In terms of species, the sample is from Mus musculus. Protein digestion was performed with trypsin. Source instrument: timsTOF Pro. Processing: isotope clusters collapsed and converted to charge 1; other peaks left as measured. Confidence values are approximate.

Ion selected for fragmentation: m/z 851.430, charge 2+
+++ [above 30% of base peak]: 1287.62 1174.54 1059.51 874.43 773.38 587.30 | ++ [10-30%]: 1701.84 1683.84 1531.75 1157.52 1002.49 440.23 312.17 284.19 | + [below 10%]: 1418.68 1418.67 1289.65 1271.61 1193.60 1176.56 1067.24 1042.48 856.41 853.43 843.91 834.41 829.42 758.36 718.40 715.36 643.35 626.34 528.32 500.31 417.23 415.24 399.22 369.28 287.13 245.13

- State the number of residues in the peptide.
  A total of 14 residues.

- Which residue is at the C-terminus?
  Arginine, R.

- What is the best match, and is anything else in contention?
  GLLMLDGQTWFQHR (prob. 99%)

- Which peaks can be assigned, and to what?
  b3 at 284.19, internal-GQT at 287.13, y2 at 312.17, b4 at 415.24, y3 at 440.23, b5 at 528.32, y4 at 587.30, b6 at 643.35, y5 at 773.38, y6-H2O at 856.41, y6 at 874.43, y7 at 1002.49, y8-NH3 at 1042.48, y8 at 1059.51, y9-NH3 at 1157.52, y9 at 1174.54, y10 at 1287.62, y11 at 1418.67, y12 at 1531.75, prec at 1701.84

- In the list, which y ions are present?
  y2, y3, y4, y5, y6, y7, y8, y9, y10, y11 and y12.

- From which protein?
  Cytochrome P450 4A12A (Cyp4a12a, Q91WL5), residues 128 to 141.

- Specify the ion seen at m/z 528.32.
  The peak at m/z 528.32 is assigned to b5, which represents the first 5 residues (GLLML), charge 1+.

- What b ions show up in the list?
  b3, b4, b5 and b6.